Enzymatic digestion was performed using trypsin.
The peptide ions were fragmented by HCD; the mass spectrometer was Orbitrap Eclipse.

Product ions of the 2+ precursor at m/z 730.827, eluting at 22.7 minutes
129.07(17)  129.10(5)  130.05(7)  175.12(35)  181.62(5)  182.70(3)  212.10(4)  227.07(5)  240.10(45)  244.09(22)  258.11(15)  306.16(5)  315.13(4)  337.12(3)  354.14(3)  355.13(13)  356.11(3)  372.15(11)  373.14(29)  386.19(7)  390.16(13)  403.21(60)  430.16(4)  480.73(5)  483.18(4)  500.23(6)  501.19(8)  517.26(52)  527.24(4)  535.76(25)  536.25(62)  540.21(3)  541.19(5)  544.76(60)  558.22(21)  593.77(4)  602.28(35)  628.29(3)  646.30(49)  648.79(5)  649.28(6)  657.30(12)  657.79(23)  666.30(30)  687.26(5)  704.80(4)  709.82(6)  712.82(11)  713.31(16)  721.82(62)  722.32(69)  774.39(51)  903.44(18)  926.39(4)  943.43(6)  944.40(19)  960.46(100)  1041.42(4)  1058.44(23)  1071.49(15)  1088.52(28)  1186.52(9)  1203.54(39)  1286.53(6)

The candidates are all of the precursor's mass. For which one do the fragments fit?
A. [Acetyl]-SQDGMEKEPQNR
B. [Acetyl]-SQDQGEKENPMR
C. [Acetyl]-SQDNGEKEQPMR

B
For the b and y ions, the match counts are 11 for A, 23 for B and 13 for C.

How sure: confident
Marked peaks: 175.12 -> y1, 306.16 -> y2, 403.21 -> y3, 517.26 -> y4, 646.30 -> y5, 774.39 -> y6, 903.44 -> y7, 960.46 -> y8, 480.73 -> y8^2, 1088.52 -> y9, 544.76 -> y9^2, 1203.54 -> y10, 602.28 -> y10^2, 666.30 -> y11^2, 130.05 -> b1, 258.11 -> b2, 373.14 -> b3, 501.19 -> b4, 558.22 -> b5, 687.26 -> b6, 944.40 -> b8, 1058.44 -> b9, 1286.53 -> b11, 386.19 -> y3-NH3, 500.23 -> y4-NH3, 628.29 -> y5-H2O, 943.43 -> y8-NH3, 1071.49 -> y9-NH3, 535.76 -> y9-H2O^2, 536.25 -> y9-NH3^2, 1186.52 -> y10-NH3, 593.77 -> y10-NH3^2, 657.30 -> y11-H2O^2, 657.79 -> y11-NH3^2, 240.10 -> b2-H2O, 355.13 -> b3-H2O, 356.11 -> b3-NH3, 483.18 -> b4-H2O, 540.21 -> b5-H2O, 541.19 -> b5-NH3, 926.39 -> b8-H2O, 1041.42 -> b9-NH3, 721.82 -> parent-H2O^2, 722.32 -> parent-NH3^2, 212.10 -> internal NP, 244.09 -> internal QD, 315.13 -> internal QGE, 372.15 -> internal QDQ, 430.16 -> internal DQGE